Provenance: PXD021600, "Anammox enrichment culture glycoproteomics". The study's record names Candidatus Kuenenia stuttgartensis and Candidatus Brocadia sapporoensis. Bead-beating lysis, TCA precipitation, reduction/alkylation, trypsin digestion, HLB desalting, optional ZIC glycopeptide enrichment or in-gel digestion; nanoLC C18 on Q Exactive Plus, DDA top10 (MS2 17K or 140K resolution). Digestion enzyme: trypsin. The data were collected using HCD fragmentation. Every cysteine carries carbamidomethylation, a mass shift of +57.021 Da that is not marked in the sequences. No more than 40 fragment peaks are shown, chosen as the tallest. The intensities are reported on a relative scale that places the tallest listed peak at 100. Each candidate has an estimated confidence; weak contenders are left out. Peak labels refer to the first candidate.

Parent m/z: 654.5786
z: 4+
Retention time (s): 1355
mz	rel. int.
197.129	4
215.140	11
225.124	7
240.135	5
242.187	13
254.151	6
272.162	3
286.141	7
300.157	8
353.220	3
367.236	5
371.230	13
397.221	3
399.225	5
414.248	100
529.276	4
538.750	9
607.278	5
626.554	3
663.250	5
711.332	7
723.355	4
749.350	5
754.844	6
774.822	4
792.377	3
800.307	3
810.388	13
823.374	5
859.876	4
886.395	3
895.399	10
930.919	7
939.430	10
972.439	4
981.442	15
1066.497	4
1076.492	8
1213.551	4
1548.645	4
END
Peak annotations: {"y4": 414.248, "y5 +D": 529.276, "y7 +GH": 723.355, "y8 +S": 810.388, "y9 +E": 939.430, "y10 +H": 1076.492, "y10++": 538.750, "y11 +H": 1213.551, "y11++": 607.278, "y13++ +AH": 711.332, "y14++ +S": 754.844, "y15++ +H": 823.374, "y17++ +GS": 895.399, "y18++ +A": 930.919, "y19++ +T": 981.442, "y21++ +GI": 1066.497, "b2 +LK": 242.187, "b3 +E": 371.230, "y4-NH3": 397.221, "y8-H2O": 792.377, "y17-H2O++": 886.395, "y19-H2O++": 972.439, "b3-H2O": 353.220, "int. IT-H2O": 197.129, "int. IT": 215.140, "int. PAA": 240.135, "int. GIT-H2O": 254.151, "int. GIT": 272.162, "int. ELG": 300.157}
Proposed peptide: LKELGITAGSHSAHHHESGHDPAAR [near certain, 99%]
PTMs: none | Formula: C110H171N39O36 | Matched intensity: 85% | Cleavages seen: 16 of 24 | Precursor neutral mass: 2614.285 Da